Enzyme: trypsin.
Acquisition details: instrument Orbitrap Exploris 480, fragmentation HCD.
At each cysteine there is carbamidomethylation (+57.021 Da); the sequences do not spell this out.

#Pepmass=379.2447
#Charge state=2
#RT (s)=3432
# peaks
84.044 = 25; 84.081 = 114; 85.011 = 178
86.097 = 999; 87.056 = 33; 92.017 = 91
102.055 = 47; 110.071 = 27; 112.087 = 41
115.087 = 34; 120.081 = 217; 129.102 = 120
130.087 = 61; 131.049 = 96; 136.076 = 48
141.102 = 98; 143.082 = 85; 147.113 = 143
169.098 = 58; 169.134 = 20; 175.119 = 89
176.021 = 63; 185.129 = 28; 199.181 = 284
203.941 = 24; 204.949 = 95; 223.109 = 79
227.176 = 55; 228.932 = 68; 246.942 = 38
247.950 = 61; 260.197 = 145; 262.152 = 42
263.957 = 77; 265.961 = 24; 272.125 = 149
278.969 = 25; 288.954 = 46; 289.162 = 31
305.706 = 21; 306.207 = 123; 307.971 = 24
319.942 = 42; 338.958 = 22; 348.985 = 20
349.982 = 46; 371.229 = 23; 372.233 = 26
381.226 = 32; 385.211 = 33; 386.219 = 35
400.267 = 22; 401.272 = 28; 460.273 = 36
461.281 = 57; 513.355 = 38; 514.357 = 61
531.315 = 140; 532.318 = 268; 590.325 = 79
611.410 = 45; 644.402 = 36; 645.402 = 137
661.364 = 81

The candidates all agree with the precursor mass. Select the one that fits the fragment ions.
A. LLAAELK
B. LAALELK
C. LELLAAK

A
Count the b and y ions that match: 6 for A, 4 for B and 2 for C.

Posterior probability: 0.98
Explained peaks: 84.044 imm(E-H2O), 84.081 imm(K-NH3), 86.097 imm(L/I), 102.055 imm(E), 129.102 y1-H2O, 130.087 y1-NH3, 147.113 y1, 199.181 a2, 227.176 b2, 260.197 y2, 272.125 internal AAE, 371.229 y3-H2O, 385.211 internal LAAE, 460.273 y4, 531.315 y5, 644.402 y6